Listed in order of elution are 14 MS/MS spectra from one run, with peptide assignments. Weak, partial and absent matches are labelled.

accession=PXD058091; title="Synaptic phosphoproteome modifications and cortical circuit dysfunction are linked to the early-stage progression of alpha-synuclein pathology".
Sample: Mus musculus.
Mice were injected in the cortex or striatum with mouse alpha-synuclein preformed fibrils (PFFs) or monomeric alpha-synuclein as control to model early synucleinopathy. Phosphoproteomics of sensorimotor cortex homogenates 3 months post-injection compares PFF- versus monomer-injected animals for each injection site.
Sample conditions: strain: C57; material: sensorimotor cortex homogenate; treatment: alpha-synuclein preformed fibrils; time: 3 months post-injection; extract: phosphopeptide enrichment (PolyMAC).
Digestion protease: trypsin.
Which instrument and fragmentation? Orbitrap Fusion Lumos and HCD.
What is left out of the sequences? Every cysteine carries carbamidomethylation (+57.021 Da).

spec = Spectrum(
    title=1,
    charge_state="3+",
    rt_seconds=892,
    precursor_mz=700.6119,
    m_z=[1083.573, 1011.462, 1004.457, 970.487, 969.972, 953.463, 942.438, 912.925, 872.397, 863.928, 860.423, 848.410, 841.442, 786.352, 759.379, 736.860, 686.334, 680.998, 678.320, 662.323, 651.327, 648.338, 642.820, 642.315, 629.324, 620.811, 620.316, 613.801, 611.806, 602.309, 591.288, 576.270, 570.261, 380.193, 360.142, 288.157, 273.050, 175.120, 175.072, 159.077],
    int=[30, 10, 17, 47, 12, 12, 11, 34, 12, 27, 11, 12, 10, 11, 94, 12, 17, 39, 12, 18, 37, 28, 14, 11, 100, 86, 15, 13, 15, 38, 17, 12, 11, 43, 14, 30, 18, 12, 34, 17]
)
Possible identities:
- SAS(ph)SDTSEELNSQDS(ph)PKR selected as M+2 [very low, 20%]
- SASS(ph)DTSEELNSQDS(ph)PKR selected as M+2 [very low, 15%]
- S(ph)ASSDTSEELNSQDS(ph)PKR selected as M+2 [very low, 5%]
- SAS(ph)SDTSEELNS(ph)QDSPKR selected as M+2 [very low, 5%]
- something unlisted [low, 55%]
Labelled peaks, taking the likeliest candidate: y12-98^2 686.334, b2 159.077, y11-98^2 642.820, y1 175.120, y13-98^2 736.860

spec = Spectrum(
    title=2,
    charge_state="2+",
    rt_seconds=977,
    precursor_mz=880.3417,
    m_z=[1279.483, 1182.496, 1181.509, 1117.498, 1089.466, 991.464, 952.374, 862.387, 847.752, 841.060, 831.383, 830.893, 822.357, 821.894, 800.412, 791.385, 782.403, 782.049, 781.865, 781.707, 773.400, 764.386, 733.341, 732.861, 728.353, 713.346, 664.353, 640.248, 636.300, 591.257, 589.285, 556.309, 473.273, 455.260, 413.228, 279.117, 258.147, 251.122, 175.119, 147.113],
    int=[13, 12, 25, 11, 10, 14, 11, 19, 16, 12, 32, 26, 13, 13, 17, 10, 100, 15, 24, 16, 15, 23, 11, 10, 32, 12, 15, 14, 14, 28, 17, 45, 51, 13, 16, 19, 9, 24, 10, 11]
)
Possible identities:
- MFSNPDN(deam)GS(ph)PAM(ox)THR selected as M+1 [low, 50%]
- something unlisted [low, 50%]
Labelled peaks: y6 728.353, y11-98^2 591.257, y11-98 1181.509, a2 251.122, b2 279.117, y3 413.228, y6-64 664.353, y11^2 640.248, y11 1279.483, y8 952.374, y1 175.119

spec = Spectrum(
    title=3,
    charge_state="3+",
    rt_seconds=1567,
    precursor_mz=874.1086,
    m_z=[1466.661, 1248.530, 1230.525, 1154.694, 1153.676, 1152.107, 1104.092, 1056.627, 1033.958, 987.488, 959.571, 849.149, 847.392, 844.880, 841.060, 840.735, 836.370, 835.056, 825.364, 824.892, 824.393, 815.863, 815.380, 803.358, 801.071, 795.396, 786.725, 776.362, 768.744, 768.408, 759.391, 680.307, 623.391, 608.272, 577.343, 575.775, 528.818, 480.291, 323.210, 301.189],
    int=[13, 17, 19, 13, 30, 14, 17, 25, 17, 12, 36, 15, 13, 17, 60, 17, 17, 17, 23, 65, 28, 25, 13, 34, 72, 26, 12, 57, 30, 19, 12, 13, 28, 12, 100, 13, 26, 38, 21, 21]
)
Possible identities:
- FAPPAESGSPSKET(ph)PPPPAAPPKPGK selected as M+1 [very low, 20%]
- FAPPAESGS(ph)PSKETPPPPAAPPKPGK selected as M+1 [very low, 20%]
- FAPPAESGSPS(ph)KETPPPPAAPPKPGK selected as M+1 [very low, 10%]
- FAPPAES(ph)GSPSKETPPPPAAPPKPGK selected as M+1 [very low, 5%]
- something unlisted [low, 45%]
Labelled peaks, taking the likeliest candidate: y12^2 577.343, y24^3 801.071, y10^2 480.291, y10 959.571, y12 1153.676, y6 623.391, y11^2 528.818, y11 1056.627, int. PPK 323.210, y3 301.189, y24-98^2 1152.107

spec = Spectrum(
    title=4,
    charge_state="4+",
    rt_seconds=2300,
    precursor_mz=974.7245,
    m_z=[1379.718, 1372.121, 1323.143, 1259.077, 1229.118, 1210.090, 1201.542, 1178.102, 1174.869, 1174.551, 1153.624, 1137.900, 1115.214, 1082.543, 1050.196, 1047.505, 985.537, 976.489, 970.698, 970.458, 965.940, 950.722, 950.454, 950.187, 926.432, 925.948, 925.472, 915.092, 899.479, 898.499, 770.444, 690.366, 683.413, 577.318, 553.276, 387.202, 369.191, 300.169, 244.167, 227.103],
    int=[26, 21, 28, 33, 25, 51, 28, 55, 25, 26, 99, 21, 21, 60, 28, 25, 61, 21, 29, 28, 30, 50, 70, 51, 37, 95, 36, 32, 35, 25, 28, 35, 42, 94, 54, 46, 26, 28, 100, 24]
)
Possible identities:
- GNKSPS(ph)PPPDGSPAATPEIRVN(deam)HEPEPASGASPGATIPK [high, 90%]
Formula: C164H260N47O61P
Monoisotopic mass: 3894.8425 Da
Explained intensity: 62%
Labelled peaks: y2 244.167, y13 1153.624, y13^2 577.318, y11 985.537, y33^3 1082.543, y23^2 1178.102, b6-98 553.276, b24-98^2 1210.090, b4 387.202, y7 683.413, y15^2 690.366, b24^2 1259.077, b26^3 915.092, y32^3 1050.196, y8 770.444, parent-17^4 970.458, b26-98^2 1323.143, b3 300.169, b4-18 369.191, y15 1379.718, y10 898.499, int. PE 227.103, b26^2 1372.121

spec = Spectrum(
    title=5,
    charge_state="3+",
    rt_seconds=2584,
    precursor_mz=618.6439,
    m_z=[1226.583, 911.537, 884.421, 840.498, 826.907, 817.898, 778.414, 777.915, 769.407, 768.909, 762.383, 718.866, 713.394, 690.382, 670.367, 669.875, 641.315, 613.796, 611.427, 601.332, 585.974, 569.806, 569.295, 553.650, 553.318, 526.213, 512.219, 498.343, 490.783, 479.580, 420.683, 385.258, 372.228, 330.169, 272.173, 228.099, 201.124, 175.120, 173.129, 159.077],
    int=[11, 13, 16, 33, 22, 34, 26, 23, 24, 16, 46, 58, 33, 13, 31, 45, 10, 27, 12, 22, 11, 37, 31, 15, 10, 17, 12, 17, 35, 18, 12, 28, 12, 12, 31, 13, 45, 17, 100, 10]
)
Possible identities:
- SLESPLSSGKVS(ph)PESIR selected as M+1 [high, 85%]
- something unlisted [very low, 15%]
Formula: C75H130N21O31P
Monoisotopic mass: 1851.8979 Da
Explained intensity: 53%
Labelled peaks: a2 173.129, y13^2 718.866, y14^2 762.383, b2 201.124, y13-98^2 669.875, y15-18^2 817.898, y14-98^2 713.394, y11^2 613.796, y15-98^2 isotope 778.414, y15-98^2 777.915, y5 601.332, y15^2 826.907, y1 175.120, b3 330.169, int. SGKV 372.228, y11 1226.583

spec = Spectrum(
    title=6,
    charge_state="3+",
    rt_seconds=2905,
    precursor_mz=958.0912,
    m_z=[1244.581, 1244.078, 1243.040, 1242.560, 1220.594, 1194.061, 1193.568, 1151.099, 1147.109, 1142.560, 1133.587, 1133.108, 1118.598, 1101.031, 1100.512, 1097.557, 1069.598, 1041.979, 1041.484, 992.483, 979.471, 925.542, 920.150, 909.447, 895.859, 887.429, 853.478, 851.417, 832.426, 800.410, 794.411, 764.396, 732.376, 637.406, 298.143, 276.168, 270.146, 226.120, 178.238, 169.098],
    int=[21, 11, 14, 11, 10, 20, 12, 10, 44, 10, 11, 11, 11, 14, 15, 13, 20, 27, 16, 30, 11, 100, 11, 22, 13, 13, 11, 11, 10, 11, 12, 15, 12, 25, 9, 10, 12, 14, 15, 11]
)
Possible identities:
- SSLTGESEPQTRS(ph)PDFTNENPLETR [moderate, 80%]
- SSLTGESEPQT(ph)RSPDFTNENPLETR [very low, 10%]
- something unlisted [very low, 10%]
Labelled peaks, taking the likeliest candidate: y17-98^2 992.483, y17^2 isotope 1041.979, y22-98^2 isotope 1244.581, y21-98^2 isotope 1194.061, y17^2 1041.484, y19-98^2 1100.512, b3-18 270.146, y21-98^2 1193.568, y22-98^2 1244.078, y21^2 1242.560, y10 1220.594, y2 276.168

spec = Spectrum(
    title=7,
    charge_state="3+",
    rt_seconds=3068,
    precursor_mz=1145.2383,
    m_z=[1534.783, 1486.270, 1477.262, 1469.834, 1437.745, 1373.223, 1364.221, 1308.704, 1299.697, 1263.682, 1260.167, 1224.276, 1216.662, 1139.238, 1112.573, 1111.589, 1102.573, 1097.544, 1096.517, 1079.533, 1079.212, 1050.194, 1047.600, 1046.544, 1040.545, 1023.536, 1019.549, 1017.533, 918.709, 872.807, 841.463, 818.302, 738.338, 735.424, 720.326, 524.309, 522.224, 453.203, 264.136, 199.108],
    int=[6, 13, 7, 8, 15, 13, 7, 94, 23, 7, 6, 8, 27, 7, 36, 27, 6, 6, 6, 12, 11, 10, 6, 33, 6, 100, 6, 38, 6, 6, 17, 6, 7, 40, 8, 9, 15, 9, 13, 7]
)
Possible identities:
- TPSPPEEPSPLPS(ph)PTASPN(deam)HTLAPASPAPVRPR [high, 90%]
Formula: C148H234N41O51P
Monoisotopic mass: 3432.6715 Da
Explained intensity: 30%
Labelled peaks: y14^2 735.424, parent-98^3 1112.573, y26-98^2 1299.697, y16^2 841.463, y30^3 1050.194, int. PPEE 453.203, y10^2 524.309, b7-18 720.326, y14 1469.834, b2 199.108, y27-98^2 1364.221, y29-98^2 1477.262, b7 738.338, parent-18^3 1139.238, y20^2 1019.549, y10 1047.600

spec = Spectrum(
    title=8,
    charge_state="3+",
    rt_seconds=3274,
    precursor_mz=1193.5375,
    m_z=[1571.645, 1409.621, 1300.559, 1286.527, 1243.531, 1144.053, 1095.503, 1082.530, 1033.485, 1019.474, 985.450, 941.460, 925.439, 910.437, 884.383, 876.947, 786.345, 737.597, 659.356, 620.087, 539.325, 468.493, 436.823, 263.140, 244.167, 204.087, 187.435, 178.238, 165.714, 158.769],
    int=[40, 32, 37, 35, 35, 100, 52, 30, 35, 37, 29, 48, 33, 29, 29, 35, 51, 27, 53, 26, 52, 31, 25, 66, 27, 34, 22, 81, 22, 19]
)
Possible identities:
- YKAQPAPPELNSESEDYSPSSSETVRS(ph)PNSPF selected as M+1 [very low, 25%]
- YKAQPAPPELNSESEDYSPSSSETVRSPNS(ph)PF selected as M+1 [very low, 25%]
- something unlisted [low, 50%]
Labelled peaks, taking the likeliest candidate: y2 263.140, b6 659.356, y14^2 786.345, y11 1300.559, y7 884.383

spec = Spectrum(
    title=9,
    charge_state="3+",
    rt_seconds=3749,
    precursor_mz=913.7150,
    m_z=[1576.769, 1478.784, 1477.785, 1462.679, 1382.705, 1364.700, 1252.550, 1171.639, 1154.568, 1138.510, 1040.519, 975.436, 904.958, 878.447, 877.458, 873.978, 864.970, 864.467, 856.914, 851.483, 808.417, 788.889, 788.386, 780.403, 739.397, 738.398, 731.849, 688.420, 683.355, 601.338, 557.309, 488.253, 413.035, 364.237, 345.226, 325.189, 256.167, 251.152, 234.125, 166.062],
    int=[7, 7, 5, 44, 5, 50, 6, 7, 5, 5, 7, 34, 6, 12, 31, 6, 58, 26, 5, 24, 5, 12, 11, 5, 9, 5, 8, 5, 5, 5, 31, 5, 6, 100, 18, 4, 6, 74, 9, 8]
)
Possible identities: unassigned

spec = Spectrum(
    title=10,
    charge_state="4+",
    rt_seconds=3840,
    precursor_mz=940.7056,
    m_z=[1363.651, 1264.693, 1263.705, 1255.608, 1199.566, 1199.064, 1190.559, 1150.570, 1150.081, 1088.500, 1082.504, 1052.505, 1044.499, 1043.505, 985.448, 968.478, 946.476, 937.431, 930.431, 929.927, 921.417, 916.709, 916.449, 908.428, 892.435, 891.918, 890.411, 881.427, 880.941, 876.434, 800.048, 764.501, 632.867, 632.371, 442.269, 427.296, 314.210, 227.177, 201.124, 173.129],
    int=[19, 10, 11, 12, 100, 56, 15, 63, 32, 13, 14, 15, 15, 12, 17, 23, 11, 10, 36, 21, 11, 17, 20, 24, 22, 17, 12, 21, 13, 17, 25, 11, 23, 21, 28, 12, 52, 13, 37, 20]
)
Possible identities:
- SLLLADSN(deam)GYTNLPDVVQPSHSPTENSKGQS(ph)PPTK [low, 40%]
- SLLLADSNGYTN(deam)LPDVVQPSHSPTENSKGQS(ph)PPTK [very low, 10%]
- SLLLADSNGYTNLPDVVQPSHSPTENSKGQS(ph)PPTK selected as M+1 [very low, 5%]
- something unlisted [low, 45%]
Labelled peaks, taking the likeliest candidate: y22^2 isotope 1199.566, y22^2 1199.064, b3 314.210, b2 201.124, y17^2 isotope 930.431, y22-98^2 1150.081, y4 442.269, y17^2 929.927, a2 173.129, y18-17^2 985.448, y22-17^2 1190.559, y17-98^2 880.941, y23^2 1255.608, b4 427.296, y17-17^2 921.417

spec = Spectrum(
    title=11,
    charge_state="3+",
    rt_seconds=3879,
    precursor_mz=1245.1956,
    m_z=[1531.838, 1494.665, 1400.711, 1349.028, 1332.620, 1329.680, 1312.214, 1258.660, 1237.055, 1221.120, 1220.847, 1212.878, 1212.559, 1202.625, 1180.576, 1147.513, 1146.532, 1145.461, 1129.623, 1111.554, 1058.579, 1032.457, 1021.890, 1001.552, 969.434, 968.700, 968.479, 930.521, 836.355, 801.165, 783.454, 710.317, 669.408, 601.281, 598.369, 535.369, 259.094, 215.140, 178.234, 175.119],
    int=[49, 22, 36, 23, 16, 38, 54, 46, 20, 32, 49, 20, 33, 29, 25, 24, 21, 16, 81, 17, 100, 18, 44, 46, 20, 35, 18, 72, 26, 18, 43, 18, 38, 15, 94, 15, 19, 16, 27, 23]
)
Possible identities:
- GVNFAEEPM(ox)RS(ph)DSEN(deam)GEEEEAAEAGAFNAPVINR [moderate, 70%]
- GVN(deam)FAEEPM(ox)RS(ph)DSENGEEEEAAEAGAFNAPVINR [very low, 10%]
- something unlisted [very low, 20%]
Labelled peaks, taking the likeliest candidate: y10 1058.579, y5 598.369, y11 1129.623, y8 930.521, y12 1258.660, y9 1001.552, y7 783.454, y6 669.408, y13 1329.680, y14 1400.711, b10 1147.513, y1 175.119, int. EE 259.094

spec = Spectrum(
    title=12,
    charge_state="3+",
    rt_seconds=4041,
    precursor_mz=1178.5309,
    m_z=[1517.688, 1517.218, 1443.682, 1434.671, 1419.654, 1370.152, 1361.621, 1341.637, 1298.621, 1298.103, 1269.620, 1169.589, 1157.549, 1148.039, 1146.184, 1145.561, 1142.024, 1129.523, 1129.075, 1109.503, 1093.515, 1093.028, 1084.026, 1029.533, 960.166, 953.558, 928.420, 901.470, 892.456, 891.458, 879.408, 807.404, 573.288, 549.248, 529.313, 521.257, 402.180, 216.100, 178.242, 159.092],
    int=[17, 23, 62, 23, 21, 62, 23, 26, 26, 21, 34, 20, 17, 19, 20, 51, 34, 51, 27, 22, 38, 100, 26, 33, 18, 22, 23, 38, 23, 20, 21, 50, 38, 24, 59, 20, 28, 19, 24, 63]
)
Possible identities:
- SGAWFFGSGPQQPSQDGTLS(ph)DTATGAGSEVPREK selected as M+1 [very low, 30%]
- SGAWFFGSGPQQPSQDGTLSDT(ph)ATGAGSEVPREK selected as M+1 [very low, 20%]
- SGAWFFGSGPQQPSQDGTLSDTAT(ph)GAGSEVPREK selected as M+1 [very low, 20%]
- SGAWFFGSGPQQPSQDGT(ph)LSDTATGAGSEVPREK selected as M+1 [very low, 10%]
- something unlisted [very low, 20%]
Labelled peaks, taking the likeliest candidate: y22-98^2 1093.028, W immonium 159.092, y28-98^2 1370.152, y29-98^2 1443.682, y4 529.313, parent-98^3 1145.561, y8 901.470, y22^2 1142.024, y25-98^2 1269.620, y10 1029.533, b4 402.180, y27-98^2 1341.637, b5 549.248, y18^2 928.420, y30-98^2 1517.218, b14 1434.671, y26-98^2 1298.103, a5 521.257, b3 216.100

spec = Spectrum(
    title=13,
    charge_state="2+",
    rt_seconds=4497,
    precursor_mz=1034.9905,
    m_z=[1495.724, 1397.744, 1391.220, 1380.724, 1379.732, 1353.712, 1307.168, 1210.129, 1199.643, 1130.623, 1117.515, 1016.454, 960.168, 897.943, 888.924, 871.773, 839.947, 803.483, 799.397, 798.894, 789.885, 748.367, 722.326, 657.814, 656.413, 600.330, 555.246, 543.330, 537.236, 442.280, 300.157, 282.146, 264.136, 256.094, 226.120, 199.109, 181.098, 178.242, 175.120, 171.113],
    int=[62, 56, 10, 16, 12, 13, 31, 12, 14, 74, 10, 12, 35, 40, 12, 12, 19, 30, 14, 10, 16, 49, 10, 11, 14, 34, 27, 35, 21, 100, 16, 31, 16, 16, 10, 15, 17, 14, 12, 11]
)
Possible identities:
- DSAPTTPTS(ph)PTEFLTPGLR selected as M+1 [very high, 99%]
Formula: C87H139N22O34P
Monoisotopic mass: 2066.9562 Da
Explained intensity: 71%
Labelled peaks: y4 442.280, y10 1130.623, y13 1495.724, y13-98 1397.744, y13^2 748.367, y16^2 897.943, y5 543.330, y11-98^2 600.330, int. PTT-18 282.146, y7 803.483, b6-18 555.246, int. PT-18 181.098, y14-18^2 789.885, b3-18 256.094, int. PTT 300.157, int. PT 199.109, y6 656.413, y14^2 isotope 799.397, y11-98 1199.643, y1 175.120, int. GL 171.113, y14^2 798.894

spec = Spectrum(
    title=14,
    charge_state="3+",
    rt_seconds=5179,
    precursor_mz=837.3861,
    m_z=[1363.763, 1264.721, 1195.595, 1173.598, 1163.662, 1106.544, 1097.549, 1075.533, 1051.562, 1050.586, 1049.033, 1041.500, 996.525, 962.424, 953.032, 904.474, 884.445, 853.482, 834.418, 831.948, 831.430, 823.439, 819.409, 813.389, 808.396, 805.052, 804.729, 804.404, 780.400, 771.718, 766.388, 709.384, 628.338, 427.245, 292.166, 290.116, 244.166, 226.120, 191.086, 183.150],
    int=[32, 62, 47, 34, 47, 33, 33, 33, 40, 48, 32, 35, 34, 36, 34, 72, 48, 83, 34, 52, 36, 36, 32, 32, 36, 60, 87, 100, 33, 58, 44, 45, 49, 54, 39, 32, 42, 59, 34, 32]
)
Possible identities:
- S(ph)MDSSDLSDGAVTLQEYLELKK selected as M+1 [very low, 30%]
- SMDS(ph)SDLSDGAVTLQEYLELKK selected as M+1 [very low, 15%]
- SMDSSDLS(ph)DGAVTLQEYLELKK selected as M+1 [very low, 10%]
- SMDSS(ph)DLSDGAVTLQEYLELKK selected as M+1 [very low, 5%]
- something unlisted [low, 40%]
Labelled peaks, taking the likeliest candidate: parent-98^3 804.404, y10 1264.721, y8 1050.586, y9 1163.662, y18-17^2 996.525, y20-17^2 1097.549, y11 1363.763